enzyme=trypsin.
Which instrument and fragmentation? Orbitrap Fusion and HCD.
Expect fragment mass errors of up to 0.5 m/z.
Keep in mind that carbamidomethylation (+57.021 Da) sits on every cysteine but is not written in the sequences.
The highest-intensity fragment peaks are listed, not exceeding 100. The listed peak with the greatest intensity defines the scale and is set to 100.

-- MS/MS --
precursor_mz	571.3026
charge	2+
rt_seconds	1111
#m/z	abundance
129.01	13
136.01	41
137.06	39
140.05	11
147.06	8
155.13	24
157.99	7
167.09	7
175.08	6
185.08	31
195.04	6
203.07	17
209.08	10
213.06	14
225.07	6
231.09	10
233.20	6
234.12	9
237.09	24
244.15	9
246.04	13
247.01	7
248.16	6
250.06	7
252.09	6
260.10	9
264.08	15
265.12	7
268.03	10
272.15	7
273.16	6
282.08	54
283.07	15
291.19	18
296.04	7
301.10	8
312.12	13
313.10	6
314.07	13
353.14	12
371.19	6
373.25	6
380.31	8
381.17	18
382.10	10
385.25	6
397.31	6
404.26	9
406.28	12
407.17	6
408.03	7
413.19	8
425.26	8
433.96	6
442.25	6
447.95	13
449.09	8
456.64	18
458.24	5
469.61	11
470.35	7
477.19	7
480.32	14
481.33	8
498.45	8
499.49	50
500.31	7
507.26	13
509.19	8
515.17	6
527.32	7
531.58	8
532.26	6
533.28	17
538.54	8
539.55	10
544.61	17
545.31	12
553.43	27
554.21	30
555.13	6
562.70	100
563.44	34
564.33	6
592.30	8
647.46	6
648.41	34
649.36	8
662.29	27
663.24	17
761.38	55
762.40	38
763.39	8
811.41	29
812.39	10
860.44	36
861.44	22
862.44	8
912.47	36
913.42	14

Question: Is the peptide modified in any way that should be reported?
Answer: Yes. On the peptide: a heavy SILAC label on R10.

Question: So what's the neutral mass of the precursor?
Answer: Neutral mass: 1140.591 Da; formula: (m/z − 1.00728) × 2.

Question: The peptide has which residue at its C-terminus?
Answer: Arginine, R.

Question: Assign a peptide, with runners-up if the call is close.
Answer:
* GSHVVYNSIR[Label:13C(6)15N(4)]: high

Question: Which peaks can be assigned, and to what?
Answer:
immonium Y 136.01
y1-H2O 167.09
y1 185.08
b3-H2O 264.08
b3 282.08
a4 353.14
b4 381.17
y3 385.25
b5 480.32
y8 2+ 499.49
p-H2O 2+ 562.70
y5 662.29
y6 761.38
y7 860.44
y7 13C 861.44

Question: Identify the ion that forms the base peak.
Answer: The peak at m/z 562.70 is assigned to p-H2O 2+, which represents the whole peptide after loss of water.

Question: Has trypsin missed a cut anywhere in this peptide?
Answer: No site was missed.